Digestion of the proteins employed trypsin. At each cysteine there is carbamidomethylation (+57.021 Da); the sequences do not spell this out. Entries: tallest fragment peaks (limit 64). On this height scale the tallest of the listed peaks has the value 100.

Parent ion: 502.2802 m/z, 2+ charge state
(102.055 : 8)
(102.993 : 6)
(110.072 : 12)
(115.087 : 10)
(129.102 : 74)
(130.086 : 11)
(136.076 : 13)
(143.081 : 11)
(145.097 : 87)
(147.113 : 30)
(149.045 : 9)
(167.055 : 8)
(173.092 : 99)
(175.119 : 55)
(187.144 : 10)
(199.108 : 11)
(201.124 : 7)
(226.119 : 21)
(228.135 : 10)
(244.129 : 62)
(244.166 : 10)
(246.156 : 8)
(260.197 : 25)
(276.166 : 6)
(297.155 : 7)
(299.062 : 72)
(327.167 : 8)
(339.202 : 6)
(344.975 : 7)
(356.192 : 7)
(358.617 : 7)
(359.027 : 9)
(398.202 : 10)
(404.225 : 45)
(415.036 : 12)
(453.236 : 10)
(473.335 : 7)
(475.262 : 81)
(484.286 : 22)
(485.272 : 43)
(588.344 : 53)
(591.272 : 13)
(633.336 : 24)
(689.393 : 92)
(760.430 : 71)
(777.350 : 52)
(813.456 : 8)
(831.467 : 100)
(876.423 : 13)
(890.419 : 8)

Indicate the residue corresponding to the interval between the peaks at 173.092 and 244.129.
Taking the difference yields 71.037, in agreement with alanine (A), residue mass 71.037.

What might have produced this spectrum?
#1 TAAATIAGTAR (0.99)

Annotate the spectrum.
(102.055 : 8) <unassigned>
(102.993 : 6) <unassigned>
(110.072 : 12) <unassigned>
(115.087 : 10) <AA-CO internal>
(129.102 : 74) <unassigned>
(130.086 : 11) <unassigned>
(136.076 : 13) <unassigned>
(143.081 : 11) <AA internal>
(145.097 : 87) <a2>
(147.113 : 30) <unassigned>
(149.045 : 9) <unassigned>
(167.055 : 8) <unassigned>
(173.092 : 99) <b2>
(175.119 : 55) <y1>
(187.144 : 10) <unassigned>
(199.108 : 11) <unassigned>
(201.124 : 7) <unassigned>
(226.119 : 21) <b3-H2O>
(228.135 : 10) <unassigned>
(244.129 : 62) <b3>
(244.166 : 10) <unassigned>
(246.156 : 8) <y2>
(260.197 : 25) <unassigned>
(276.166 : 6) <unassigned>
(297.155 : 7) <b4-H2O>
(299.062 : 72) <unassigned>
(327.167 : 8) <unassigned>
(339.202 : 6) <unassigned>
(344.975 : 7) <unassigned>
(356.192 : 7) <unassigned>
(358.617 : 7) <unassigned>
(359.027 : 9) <unassigned>
(398.202 : 10) <b5-H2O>
(404.225 : 45) <y4>
(415.036 : 12) <unassigned>
(453.236 : 10) <unassigned>
(473.335 : 7) <unassigned>
(475.262 : 81) <y5>
(484.286 : 22) <unassigned>
(485.272 : 43) <unassigned>
(588.344 : 53) <y6>
(591.272 : 13) <unassigned>
(633.336 : 24) <unassigned>
(689.393 : 92) <y7>
(760.430 : 71) <y8>
(777.350 : 52) <unassigned>
(813.456 : 8) <y9-H2O>
(831.467 : 100) <y9>
(876.423 : 13) <unassigned>
(890.419 : 8) <unassigned>

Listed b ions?
b2 and b3.